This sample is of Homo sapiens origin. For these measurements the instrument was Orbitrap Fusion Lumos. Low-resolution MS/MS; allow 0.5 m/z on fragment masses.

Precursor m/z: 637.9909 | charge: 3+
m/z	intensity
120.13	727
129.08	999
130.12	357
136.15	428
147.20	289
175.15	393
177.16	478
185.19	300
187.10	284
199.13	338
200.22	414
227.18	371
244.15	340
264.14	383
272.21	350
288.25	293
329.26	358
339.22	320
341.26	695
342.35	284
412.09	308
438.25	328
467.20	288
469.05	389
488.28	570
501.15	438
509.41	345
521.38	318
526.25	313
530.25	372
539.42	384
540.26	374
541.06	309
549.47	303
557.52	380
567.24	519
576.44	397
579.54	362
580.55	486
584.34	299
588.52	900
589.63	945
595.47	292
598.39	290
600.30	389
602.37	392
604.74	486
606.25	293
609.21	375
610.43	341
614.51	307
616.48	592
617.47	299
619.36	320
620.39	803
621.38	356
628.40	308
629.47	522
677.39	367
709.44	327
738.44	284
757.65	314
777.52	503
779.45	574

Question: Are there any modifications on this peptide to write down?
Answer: The answer is yes: phosphorylation on T5.

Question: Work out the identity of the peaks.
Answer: 175.15 y1, 288.25 y2, 488.28 y4, 616.48 y5, 779.45 y6, 589.63 y10²⁺, 200.22 b2, 329.26 b3, 567.24 b10²⁺, 598.39 y5-H2O, 136.15 Y immonium, 617.47 y5+i

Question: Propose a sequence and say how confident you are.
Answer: AKEPT[+79.9663]KLADVYQAELR, 99%